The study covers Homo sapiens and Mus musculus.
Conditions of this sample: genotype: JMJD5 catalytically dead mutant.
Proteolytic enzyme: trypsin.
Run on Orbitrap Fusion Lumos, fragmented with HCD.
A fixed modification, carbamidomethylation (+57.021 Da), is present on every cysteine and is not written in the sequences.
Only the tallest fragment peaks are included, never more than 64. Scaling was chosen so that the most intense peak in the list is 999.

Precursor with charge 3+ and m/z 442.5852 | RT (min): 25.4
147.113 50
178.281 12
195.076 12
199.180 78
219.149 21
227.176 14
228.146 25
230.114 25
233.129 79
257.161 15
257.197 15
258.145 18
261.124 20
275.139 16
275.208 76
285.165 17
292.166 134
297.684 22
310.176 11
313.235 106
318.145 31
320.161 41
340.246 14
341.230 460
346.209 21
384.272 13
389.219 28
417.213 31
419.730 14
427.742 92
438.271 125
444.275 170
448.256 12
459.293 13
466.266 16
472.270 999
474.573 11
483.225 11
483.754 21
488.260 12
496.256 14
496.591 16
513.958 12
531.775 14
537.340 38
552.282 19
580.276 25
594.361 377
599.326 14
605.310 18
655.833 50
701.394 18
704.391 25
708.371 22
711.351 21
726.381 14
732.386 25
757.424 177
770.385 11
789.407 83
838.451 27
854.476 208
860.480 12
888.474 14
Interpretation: RAIMPYGVYKK, probability 99%
PTMs: none; Elemental formula: C62H100N16O14S; Calculated monoisotopic mass: 1324.7326 Da; Precursor mass error: +0.9 ppm; Intensity explained: 85%; Measured neutral mass: 1324.734 Da; Stretches of unproven order: R1-A2
Assigned peaks:
- y1+, 147.11
- y2+, 275.21
- y3+, 438.27
- y4+, 537.34
- y5+, 594.36
- y5++, 297.68
- y6+, 757.42
- y7+, 854.48
- y7++, 427.74
- b2+, 228.15
- b3+, 341.23
- b4+, 472.27
- b5++, 285.17
- b6+, 732.39
- b7+, 789.41
- b8+, 888.47
- y2-H2O+, 257.20
- a3+, 313.24
- a4+, 444.28
- a6+, 704.39
- a8+, 860.48
- int. PY-CO, 233.13
- int. PY, 261.12
- int. YK, 292.17
- int. PYG, 318.15
- int. YGV, 320.16
- int. PYGV, 417.21
- int. GVYK, 448.26
- int. YGVY, 483.23
- int. PYGVY, 580.28
- int. PYGVYK, 708.37
Another precursor seems to contribute: LITQTFSHHNQLAQK (4+, m/z 442.24): b2+ 227.18, y3+ 346.21, y4+ 459.29, y6+ 701.39, y7+ 838.45